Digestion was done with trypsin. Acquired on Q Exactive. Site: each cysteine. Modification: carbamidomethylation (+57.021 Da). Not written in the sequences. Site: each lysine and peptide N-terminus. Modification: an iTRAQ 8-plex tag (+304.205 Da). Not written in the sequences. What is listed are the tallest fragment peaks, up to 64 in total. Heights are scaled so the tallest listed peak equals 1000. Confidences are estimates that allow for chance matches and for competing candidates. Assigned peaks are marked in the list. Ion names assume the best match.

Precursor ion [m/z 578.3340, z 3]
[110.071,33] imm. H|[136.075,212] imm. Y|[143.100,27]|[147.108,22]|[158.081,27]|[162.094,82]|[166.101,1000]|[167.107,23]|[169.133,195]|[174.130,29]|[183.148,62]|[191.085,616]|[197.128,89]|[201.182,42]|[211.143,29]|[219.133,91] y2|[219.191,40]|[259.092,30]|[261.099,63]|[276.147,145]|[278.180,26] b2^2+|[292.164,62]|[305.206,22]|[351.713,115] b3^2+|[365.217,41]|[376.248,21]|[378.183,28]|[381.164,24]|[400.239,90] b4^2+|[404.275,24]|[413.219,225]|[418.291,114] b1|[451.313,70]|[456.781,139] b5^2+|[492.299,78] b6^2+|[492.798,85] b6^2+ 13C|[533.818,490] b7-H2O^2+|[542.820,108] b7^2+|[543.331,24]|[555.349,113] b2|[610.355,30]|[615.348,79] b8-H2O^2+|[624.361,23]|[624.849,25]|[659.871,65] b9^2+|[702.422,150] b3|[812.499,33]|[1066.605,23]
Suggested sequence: IHFPLATYAPVIS - 0.99
Calculated mass: 1731.9866 Da
Precursor mass error: -3.7 ppm
Measured neutral mass: 1731.980 Da
Order taken from the database: Y8-A9, P10-V11, I12-S13